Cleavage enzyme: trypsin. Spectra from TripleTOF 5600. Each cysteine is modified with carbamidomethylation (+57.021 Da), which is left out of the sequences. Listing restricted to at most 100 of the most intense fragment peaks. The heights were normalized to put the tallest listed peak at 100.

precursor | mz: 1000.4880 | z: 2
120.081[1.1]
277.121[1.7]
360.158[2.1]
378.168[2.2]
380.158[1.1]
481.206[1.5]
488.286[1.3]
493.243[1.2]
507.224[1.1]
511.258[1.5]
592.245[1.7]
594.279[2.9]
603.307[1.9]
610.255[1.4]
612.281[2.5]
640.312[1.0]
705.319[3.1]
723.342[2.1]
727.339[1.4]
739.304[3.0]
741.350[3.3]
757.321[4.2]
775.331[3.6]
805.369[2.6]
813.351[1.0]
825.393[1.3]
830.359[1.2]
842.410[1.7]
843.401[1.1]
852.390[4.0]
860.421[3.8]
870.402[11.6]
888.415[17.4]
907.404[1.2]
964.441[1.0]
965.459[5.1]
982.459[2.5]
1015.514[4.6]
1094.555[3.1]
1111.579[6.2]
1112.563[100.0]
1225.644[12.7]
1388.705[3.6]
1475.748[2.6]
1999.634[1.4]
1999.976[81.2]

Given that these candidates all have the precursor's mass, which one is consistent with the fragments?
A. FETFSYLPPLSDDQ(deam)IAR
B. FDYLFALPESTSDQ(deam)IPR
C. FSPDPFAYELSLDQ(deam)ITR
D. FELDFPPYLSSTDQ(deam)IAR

A = FETFSYLPPLSDDQ(deam)IAR.

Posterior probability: 95%
Identified fragments:
mz,ion
120.081,immonium F
277.121,b2
360.158,b3-H2O
378.168,b3
488.286,y4
507.224,b4-H2O
511.258,FSYL internal
603.307,y5
757.321,b6-H2O
775.331,b6
805.369,y7
860.421,a7
870.402,b7-H2O
888.415,b7
1015.514,y9
1094.555,y10-H2O
1112.563,y10
1225.644,y11
1388.705,y12
1475.748,y13
1999.976,precursor